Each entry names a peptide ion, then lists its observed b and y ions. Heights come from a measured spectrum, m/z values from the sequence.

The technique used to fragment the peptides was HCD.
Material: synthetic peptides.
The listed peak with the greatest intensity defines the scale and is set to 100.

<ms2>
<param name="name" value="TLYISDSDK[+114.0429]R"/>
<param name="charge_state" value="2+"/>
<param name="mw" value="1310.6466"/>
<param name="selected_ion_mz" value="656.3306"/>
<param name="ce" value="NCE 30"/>
<moz>175.119 215.139 378.202 411.191 417.257 467.733 491.286 532.284 549.265 605.807 619.316 734.343 821.375 934.459 1097.522</moz>
<intensity>3 40 32 1 21 2 3 3 10 1 15 15 100 47 51</intensity>
<ion>"y1" "b2" "b3" "y6 2+" "y2" "y7 2+" "b4" "y3" "y8 2+" "y9 2+" "y4" "y5" "y6" "y7" "y8"</ion>
</ms2>

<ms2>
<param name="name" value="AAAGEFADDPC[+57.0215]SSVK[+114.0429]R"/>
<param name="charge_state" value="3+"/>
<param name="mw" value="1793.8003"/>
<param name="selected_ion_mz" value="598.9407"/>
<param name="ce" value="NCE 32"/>
<moz>143.081 175.119 214.119 271.140 417.257 474.240 516.325 531.753 547.251 603.357 624.786 690.389 698.320 848.342 850.420 947.473 1062.500 1177.527 1248.564</moz>
<intensity>39 13 8 5 13 70 13 6 6 26 8 55 11 9 25 100 17 20 14</intensity>
<ion>"b2" "y1" "b3" "b4" "y2" "y7 2+" "y3" "y8 2+" "b6" "y4" "y10 2+" "y5" "y11 2+" "b9" "y6" "y7" "y8" "y9" "y10"</ion>
</ms2>

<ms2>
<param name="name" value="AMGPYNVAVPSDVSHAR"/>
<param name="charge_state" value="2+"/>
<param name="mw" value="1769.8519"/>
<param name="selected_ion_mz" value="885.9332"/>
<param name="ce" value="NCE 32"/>
<moz>175.119 203.085 246.156 260.106 383.215 470.247 520.222 569.315 634.265 684.342 733.334 756.384 771.374 804.371 850.415 868.427 903.439 967.496 1038.533 1137.601 1251.644 1414.707</moz>
<intensity>4 1 2 2 2 4 3 15 3 5 7 1 3 4 3 100 3 22 61 13 9 3</intensity>
<ion>"y1" "b2" "y2" "b3" "y3" "y4" "b5" "y5" "b6" "y6" "b7" "y14 2+" "y7" "b8" "y16 2+" "y8" "b9" "y9" "y10" "y11" "y12" "y13"</ion>
</ms2>

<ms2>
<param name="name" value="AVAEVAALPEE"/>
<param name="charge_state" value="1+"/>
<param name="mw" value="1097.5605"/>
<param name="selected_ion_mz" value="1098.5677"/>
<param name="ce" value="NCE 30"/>
<moz>171.113 242.150 277.103 371.193 374.156 470.261 487.240 541.298 612.335 725.419</moz>
<intensity>11 29 5 86 96 33 30 100 96 14</intensity>
<ion>"b2" "b3" "y2" "b4" "y3" "b5" "y4" "b6" "b7" "b8"</ion>
</ms2>

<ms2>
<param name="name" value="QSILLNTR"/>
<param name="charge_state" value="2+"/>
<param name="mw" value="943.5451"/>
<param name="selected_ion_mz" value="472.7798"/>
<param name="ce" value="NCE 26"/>
<moz>175.119 216.098 276.167 308.692 329.182 365.235 390.210 442.266 503.294 616.378 729.462 816.494</moz>
<intensity>2 15 10 13 10 6 68 3 100 80 42 15</intensity>
<ion>"y1" "b2" "y2" "y5 2+" "b3" "y6 2+" "y3" "b4" "y4" "y5" "y6" "y7"</ion>
</ms2>

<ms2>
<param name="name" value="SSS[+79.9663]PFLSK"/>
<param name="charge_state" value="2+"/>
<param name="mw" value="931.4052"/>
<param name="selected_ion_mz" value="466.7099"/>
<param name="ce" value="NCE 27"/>
<moz>147.113 175.071 234.145 296.179 342.070 347.229 423.194 494.297 586.191 591.350 758.348 845.380</moz>
<intensity>20 41 37 18 10 23 10 22 3 100 33 9</intensity>
<ion>"y1" "b2" "y2" "y5 2+" "b3" "y3" "y7 2+" "y4" "b5" "y5" "y6" "y7"</ion>
</ms2>

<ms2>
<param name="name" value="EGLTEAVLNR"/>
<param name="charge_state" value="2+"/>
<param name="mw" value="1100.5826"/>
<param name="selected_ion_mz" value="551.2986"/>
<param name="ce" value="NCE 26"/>
<moz>175.119 187.071 289.162 300.155 401.203 401.725 402.246 458.267 501.314 530.246 572.352 601.283 700.351 701.394 802.442 915.526 972.547</moz>
<intensity>7 28 22 15 10 12 58 5 48 3 100 4 2 70 81 5 3</intensity>
<ion>"y1" "b2" "y2" "b3" "b4" "y7 2+" "y3" "y8 2+" "y4" "b5" "y5" "b6" "b7" "y6" "y7" "y8" "y9"</ion>
</ms2>

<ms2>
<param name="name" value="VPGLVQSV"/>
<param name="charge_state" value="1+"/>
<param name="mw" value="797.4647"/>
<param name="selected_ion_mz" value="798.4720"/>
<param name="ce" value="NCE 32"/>
<moz>118.086 197.128 205.118 254.150 333.177 367.234 432.245 466.302 594.361 681.393 699.404</moz>
<intensity>3 10 2 20 10 100 4 37 23 12 45</intensity>
<ion>"y1" "b2" "y2" "b3" "y3" "b4" "y4" "b5" "b6" "b7" "y7"</ion>
</ms2>

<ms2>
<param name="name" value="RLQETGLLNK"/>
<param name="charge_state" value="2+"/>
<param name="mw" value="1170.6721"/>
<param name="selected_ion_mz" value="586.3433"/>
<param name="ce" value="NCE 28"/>
<moz>147.113 261.156 374.240 685.363 798.447 911.531 1025.574</moz>
<intensity>43 86 29 43 100 100 43</intensity>
<ion>"y1" "y2" "y3" "b6" "b7" "b8" "b9"</ion>
</ms2>